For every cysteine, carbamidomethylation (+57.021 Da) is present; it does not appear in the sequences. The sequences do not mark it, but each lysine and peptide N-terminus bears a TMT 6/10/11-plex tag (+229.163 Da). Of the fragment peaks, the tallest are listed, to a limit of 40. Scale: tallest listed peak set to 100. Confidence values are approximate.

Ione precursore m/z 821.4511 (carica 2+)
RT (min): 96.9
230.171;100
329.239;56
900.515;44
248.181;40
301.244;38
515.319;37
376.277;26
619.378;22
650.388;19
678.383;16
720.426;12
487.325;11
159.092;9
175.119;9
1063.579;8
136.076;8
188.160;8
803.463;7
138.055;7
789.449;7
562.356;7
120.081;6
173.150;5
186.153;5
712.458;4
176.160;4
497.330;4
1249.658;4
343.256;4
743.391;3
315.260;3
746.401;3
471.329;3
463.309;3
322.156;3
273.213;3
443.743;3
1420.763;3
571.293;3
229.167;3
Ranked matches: {"VWYPM[+15.9949]TGWK": "99%"}
Chemical formula: C74[13C]8H118N14[15N]2O17S
Share of listed intensity explained: 77%
Cleavages seen: 7 of 8
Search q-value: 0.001
From protein: DmX-like protein 2 (Dmxl2, Q8BPN8)
Residues whose order the peaks leave open: P4-M5
Labelled peaks:
136.076  immonium Y
159.092  immonium W
230.171  cleaved tag
301.244  a1+
329.239  b1+
376.277  y1+
487.325  a2+
515.319  b2+
562.356  y2+
619.378  y3+
650.388  a3+
678.383  b3+
720.426  y4+
789.449  prec-CH4SO++
803.463  y5-CH4SO+
900.515  y6-CH4SO+
1063.579  y7-CH4SO+
1249.658  y8-CH4SO+

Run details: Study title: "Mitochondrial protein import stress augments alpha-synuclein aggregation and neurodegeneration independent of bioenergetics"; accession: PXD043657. Derived from Mus musculus. Conditions of this sample: material: spinal cord, Triton X-100 insoluble fraction; extract: 0.5% Triton X-100 insoluble fraction. Protein digestion was performed with trypsin. The mass spectrometer was Orbitrap Fusion Lumos.